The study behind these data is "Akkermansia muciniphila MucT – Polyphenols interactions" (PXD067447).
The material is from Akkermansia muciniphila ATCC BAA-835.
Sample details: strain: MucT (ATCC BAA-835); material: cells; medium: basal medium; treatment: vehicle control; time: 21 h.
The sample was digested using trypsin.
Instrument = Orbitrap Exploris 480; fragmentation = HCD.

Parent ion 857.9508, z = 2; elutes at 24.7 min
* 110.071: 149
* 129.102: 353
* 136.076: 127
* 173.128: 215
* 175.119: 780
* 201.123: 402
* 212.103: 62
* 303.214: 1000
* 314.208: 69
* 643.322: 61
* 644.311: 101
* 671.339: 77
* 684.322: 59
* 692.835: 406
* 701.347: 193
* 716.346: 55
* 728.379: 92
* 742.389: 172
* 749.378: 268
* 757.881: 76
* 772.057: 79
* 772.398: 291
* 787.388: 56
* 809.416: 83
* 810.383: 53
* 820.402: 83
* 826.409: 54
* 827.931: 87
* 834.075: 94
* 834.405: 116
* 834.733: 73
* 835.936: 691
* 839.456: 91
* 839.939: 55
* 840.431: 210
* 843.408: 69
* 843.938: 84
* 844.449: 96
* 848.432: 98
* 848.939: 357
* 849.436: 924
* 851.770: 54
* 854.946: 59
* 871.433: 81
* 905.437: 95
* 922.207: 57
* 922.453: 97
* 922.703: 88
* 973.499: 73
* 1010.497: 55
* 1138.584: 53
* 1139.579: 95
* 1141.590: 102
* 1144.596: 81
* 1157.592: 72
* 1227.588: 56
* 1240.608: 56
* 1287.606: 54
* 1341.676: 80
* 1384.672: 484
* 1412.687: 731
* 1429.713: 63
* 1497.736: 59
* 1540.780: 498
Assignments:
136.076	Y immonium
173.128	a2
175.119	y1
201.123	b2
212.103	internal-PN
303.214	y2
314.208	b3
644.311	y9-NH3++
671.339	b6-NH3
692.835	y10-NH3++
701.347	y10++
742.389	y5
749.378	y11-NH3++
848.939	precursor-H2O++
849.436	precursor-NH3++
871.433	y6
1010.497	y7-NH3
1287.606	y9-NH3
1384.672	y10-NH3
1412.687	b11
1497.736	y11-NH3
1540.780	b12
Shortlist:
- TVLPNYREFYEKR, confident, 99%
Modifications: none
Elemental formula: C79H119N21O22
Calculated mass: 1713.8839 Da
Bond coverage: 6 of 12
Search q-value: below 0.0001
Protein match: Glutamine-dependent NAD(+) synthetase (nadE, B2UPI0)
Protein positions: 115-127
Taxon: Akkermansia muciniphila
Residues the ladder does not order: T1-V2, P4-R7, F9-E11